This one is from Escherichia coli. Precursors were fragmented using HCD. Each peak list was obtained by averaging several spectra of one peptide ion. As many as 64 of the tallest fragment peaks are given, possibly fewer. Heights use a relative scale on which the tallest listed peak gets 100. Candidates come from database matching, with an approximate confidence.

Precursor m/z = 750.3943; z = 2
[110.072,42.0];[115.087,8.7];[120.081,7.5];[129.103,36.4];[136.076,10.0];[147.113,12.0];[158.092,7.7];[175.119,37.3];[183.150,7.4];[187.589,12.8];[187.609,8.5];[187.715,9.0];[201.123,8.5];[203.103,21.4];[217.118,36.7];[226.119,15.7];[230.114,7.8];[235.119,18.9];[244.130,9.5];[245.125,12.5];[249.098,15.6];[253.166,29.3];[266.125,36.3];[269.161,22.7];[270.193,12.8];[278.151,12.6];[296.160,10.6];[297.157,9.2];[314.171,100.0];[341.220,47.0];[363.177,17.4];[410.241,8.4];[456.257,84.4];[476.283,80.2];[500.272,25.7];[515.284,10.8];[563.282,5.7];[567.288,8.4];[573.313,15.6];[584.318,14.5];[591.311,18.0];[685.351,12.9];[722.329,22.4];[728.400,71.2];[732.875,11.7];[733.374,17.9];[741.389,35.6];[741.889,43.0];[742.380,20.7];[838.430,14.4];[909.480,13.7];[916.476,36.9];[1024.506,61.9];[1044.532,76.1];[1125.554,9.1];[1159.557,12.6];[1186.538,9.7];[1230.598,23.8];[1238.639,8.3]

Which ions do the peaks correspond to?
158.092 [y_1-NH3] | 175.119 [y_1] | 201.123 [internal-LS] | 226.119 [internal-GAP] | 245.125 [y_2-NH3] | 253.166 [b_2-NH3] | 270.193 [b_2] | 456.257 [b_4] | 476.283 [y_4] | 563.282 [b_11 2+] | 567.288 [b_6-NH3] | 584.318 [b_6] | 591.311 [y_5] | 741.389 [p-H2O 2+] | 741.889 [p-NH3 2+] | 742.380 [p-NH3 2+ iso1] | 909.480 [b_9] | 916.476 [y_8] | 1024.506 [b_10] | 1044.532 [y_10] | 1125.554 [b_11] | 1159.557 [y_11] | 1230.598 [y_12] | 1238.639 [b_12]

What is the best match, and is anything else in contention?
IRADGAPVEDTLSR (confidence 99%)

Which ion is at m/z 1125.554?
Ion: b_11. m/z: 1125.554. Corresponds to the first 11 residues (IRADGAPVEDT), charge 1+.